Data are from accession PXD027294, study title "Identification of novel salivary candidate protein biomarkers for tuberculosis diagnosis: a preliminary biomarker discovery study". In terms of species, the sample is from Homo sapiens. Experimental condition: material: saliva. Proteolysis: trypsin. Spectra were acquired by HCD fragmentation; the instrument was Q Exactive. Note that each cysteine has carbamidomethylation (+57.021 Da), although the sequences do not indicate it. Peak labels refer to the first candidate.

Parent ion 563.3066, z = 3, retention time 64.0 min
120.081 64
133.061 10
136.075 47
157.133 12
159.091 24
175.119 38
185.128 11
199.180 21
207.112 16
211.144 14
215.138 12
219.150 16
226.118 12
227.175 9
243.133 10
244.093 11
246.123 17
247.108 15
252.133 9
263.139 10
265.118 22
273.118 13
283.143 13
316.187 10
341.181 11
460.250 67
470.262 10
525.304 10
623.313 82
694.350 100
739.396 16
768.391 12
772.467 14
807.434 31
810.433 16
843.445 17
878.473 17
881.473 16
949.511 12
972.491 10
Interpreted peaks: y1 +R (175.119) | y4 +GLD (460.250) | y5 +Y (623.313) | y6 +A (694.350) | y7 +I (807.434) | y8 +A (878.473) | y9 +A (949.511) | b2 +II (227.175) | b4 +NE (470.262) | b7 +PTA (739.396) | b8 +A (810.433) | b9 +A (881.473) | y2-NH3 (273.118) | a2 (199.180) | internal AI-CO (157.133) | internal AI (185.128) | internal NE (244.093) | internal PTAA (341.181) | internal PTAAAI (525.304) | imm(Y) (136.075)
Candidate sequences:
* IINEPTAAAIAYGLDR 0.99
PTMs: none | Chemical formula: C75H122N20O24 | Share of listed intensity explained: 63% | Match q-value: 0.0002 | Precursor neutral mass: 1686.898 Da